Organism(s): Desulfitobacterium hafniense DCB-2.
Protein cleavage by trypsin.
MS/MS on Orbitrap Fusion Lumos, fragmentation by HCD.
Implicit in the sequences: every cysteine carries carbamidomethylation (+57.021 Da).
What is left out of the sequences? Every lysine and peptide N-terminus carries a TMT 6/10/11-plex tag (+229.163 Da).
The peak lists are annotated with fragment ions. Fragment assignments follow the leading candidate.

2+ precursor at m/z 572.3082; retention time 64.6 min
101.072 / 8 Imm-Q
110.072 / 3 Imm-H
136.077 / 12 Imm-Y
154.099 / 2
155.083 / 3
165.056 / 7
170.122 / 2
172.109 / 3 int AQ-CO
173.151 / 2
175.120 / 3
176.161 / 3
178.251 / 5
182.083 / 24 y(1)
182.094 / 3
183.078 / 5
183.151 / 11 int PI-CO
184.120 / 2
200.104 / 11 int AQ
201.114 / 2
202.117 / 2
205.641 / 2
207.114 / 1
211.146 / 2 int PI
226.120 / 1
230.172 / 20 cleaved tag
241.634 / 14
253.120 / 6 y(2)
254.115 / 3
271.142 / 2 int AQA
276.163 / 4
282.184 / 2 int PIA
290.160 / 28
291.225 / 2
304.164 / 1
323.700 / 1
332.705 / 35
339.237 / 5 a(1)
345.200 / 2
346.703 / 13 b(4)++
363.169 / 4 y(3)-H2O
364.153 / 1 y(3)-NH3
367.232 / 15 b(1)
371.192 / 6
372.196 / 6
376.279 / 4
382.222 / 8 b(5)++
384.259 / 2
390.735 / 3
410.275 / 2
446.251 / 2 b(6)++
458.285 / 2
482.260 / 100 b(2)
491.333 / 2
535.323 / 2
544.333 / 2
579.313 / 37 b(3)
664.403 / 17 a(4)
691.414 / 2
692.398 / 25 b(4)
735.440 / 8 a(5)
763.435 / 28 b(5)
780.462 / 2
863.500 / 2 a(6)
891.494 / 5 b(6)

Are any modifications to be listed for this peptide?
No reportable modification.

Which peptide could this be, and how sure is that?
HDPIAQAY 99%

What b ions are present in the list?
b1, b2, b3, b4, b5 and b6.

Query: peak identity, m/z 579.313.
The signal at m/z 579.313 is annotated b(3): the first 3 residues (HDP), charge 1+.

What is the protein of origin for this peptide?
Ribosome maturation factor RimP (rimP, B8FR10), residues 67 to 74.